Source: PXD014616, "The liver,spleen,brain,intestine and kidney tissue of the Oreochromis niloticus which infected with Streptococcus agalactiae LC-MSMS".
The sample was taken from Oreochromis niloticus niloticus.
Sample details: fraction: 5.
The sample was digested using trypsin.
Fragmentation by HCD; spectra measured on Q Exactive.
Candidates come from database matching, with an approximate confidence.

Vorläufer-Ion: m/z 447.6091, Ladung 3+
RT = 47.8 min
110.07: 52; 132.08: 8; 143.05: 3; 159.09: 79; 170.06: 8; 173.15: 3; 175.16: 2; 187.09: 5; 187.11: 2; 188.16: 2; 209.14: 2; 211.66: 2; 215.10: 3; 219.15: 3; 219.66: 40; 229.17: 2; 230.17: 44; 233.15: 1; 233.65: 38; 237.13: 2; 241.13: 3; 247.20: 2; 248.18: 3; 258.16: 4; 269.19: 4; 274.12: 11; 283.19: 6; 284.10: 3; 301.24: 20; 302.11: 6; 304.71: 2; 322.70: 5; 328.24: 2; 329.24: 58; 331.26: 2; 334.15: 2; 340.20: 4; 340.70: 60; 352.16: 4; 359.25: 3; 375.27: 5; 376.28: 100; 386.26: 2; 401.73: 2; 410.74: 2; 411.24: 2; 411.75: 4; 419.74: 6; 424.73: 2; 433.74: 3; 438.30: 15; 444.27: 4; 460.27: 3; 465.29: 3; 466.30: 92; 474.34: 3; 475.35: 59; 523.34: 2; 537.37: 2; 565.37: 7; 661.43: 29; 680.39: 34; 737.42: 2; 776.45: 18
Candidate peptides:
  (tmt)-VHVDWVK(tmt) (99%)
Molecular formula: C58[13C]8H103N13[15N]2O14
Calculated monoisotopic mass: 1339.8018 Da
Precursor error: +2.7 ppm
Intensity explained: 84%
Bonds covered: 6 of 6
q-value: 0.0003
Order not shown by the fragments: none
Matched peaks:
ion	m/z
imm H	110.07
imm W	159.09
internal VD-28	187.11
internal HV-28	209.14
internal VD	215.10
intact tag	230.17
b2^2	233.65
internal HV	237.13
internal DW-28	274.12
b3^2	283.19
a1	301.24
internal DW	302.11
y3-17^2	322.70
b1	329.24
b4^2	340.70
internal HVD	352.16
y1-17	359.25
y1	376.28
b5-18^2	424.73
b5^2	433.74
a2	438.30
b2	466.30
y2	475.35
a3	537.37
b3	565.37
y3	661.43
b4	680.39
y4	776.45